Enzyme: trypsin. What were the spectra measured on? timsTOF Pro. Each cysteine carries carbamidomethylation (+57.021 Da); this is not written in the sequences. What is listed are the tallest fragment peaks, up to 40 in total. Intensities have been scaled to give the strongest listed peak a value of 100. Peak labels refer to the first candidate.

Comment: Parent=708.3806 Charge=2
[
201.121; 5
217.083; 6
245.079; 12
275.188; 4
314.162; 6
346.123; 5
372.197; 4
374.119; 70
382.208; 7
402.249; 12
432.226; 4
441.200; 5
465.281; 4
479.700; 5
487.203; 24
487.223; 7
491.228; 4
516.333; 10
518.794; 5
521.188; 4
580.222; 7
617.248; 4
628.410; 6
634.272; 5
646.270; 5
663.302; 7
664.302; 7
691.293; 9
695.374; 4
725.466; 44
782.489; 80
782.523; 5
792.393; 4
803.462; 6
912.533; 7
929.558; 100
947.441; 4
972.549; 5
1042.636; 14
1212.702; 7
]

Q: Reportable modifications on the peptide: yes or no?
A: No reportable modification.

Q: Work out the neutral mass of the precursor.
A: The expression (m/z − 1.00728) × 2 evaluates to 1414.747 Da.

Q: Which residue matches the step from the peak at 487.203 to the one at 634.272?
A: Observed 147.069, residue mass 147.068, matched to phenylalanine (F).

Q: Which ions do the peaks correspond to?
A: 217.083 a(2) | 245.079 b(2) | 346.123 a(3) | 374.119 b(3) | 402.249 y(3) | 465.281 y(8) 2+ | 487.203 b(4) | 628.410 y(5) | 634.272 b(5) | 663.302 a(6) | 691.293 b(6) | 725.466 y(6) | 782.489 y(7) | 912.533 y(8)-NH3 | 929.558 y(8) | 1042.636 y(9)

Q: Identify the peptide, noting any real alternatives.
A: DEEIFGPLLQVR
Chance of being right: 99%

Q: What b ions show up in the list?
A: b2, b3, b4, b5 and b6.

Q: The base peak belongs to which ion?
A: Peak m/z 929.558 -> y(8): the last 8 residues (FGPLLQVR), charge 1+.

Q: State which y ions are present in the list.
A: y3, y5, y6, y7, y8 and y9.